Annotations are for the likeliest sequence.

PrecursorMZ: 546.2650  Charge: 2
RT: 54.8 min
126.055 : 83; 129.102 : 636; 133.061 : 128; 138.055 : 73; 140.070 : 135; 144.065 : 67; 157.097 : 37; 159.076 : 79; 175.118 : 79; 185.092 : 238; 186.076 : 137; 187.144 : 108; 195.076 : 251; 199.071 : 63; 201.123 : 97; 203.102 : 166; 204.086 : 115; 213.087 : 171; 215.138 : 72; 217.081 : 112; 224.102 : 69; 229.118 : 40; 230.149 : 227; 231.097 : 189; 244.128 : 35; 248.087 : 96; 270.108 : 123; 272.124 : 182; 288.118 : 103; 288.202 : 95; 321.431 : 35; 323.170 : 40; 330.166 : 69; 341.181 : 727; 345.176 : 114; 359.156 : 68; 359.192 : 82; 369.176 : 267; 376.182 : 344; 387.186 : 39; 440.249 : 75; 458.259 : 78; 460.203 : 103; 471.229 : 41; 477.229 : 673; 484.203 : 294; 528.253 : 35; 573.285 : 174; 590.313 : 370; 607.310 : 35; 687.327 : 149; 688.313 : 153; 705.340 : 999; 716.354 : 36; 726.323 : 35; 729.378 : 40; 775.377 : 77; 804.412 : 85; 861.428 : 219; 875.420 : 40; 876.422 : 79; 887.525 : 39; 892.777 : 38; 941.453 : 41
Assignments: 133.061: y1, 248.087: y2, 376.182: y3, 477.229: y4, 590.313: y5, 705.340: y6, 804.412: y7, 861.428: y8, 231.097: b2, 288.118: b3, 387.186: b4, 359.156: y3-NH3, 460.203: y4-NH3, 573.285: y5-NH3, 687.327: y6-H2O, 688.313: y6-NH3, 213.087: b2-H2O, 270.108: b3-H2O, 369.176: b4-H2O, 484.203: b5-H2O, 941.453: b9-H2O, 471.229: b9-H2O(2+), 203.102: a2, 359.192: a4, 129.102: int(GV-CO), 157.097: int(GV), 159.076: int(TG), 187.144: int(LT-CO), 201.123: int(DL-CO), 215.138: int(LT), 229.118: int(DL), 230.149: int(TK), 244.128: int(KD), 272.124: int(GVD), 330.166: int(DLT), 345.176: int(TKD), 458.259: int(DLTK)
Sequence: ETGVDLTKDN (high, 99%)
PTMs: none | Molecular formula: C44H74N12O20 | Calculated mass: 1090.5142 Da | Precursor mass error: +1.1 ppm | Intensity explained: 71% | Cleavages seen: 8 of 9 | Neutral mass: 1090.515 Da | Stretches of unproven order: E1-T2

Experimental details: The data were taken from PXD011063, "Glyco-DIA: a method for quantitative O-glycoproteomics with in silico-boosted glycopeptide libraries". The sample under study is from Homo sapiens. Method development for quantitative O-glycoproteomics using data-independent acquisition with a spectral library of core1 O-glycopeptides built from cell lines and human serum. Sample details: material: serum; depletion: top 12 abundant proteins depleted; extract: Jacalin lectin enrichment (T/Tn glycopeptides), high-pH fractionated. The digest was prepared with trypsin. How were the spectra acquired? On Orbitrap Fusion, using HCD.